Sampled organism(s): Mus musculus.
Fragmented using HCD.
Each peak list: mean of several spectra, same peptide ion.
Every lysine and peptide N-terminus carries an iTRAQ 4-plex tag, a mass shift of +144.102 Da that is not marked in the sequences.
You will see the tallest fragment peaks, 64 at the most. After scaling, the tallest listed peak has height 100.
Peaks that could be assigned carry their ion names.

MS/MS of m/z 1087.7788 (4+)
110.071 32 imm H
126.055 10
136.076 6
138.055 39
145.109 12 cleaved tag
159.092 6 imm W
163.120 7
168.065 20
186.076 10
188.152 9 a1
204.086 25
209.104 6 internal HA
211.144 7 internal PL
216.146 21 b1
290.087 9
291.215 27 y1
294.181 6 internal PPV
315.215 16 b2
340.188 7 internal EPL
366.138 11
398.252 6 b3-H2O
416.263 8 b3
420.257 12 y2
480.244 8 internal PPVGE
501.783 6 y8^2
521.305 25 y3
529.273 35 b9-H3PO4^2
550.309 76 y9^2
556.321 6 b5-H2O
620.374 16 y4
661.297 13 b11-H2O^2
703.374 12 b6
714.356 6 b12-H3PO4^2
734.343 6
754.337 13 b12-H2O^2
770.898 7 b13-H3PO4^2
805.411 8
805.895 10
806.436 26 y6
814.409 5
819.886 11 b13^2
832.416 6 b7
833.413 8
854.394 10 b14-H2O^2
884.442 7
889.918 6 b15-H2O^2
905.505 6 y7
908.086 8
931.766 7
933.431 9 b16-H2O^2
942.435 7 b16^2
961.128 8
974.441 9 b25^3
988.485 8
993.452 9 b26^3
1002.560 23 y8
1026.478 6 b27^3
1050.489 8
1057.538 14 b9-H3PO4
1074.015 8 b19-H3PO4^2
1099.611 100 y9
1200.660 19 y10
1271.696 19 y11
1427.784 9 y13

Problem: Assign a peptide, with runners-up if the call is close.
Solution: AVTSAEERS[Phospho]PSWISASMTEPLEHAEGVATPPVGEVTEK
Confidence: very high

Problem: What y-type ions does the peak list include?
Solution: y1, y2, y3, y4, y6, y7, y8, y9, y10, y11 and y13.

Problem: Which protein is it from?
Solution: A-kinase anchor protein 12 (Akap12, Q9WTQ5), residues 882 to 919.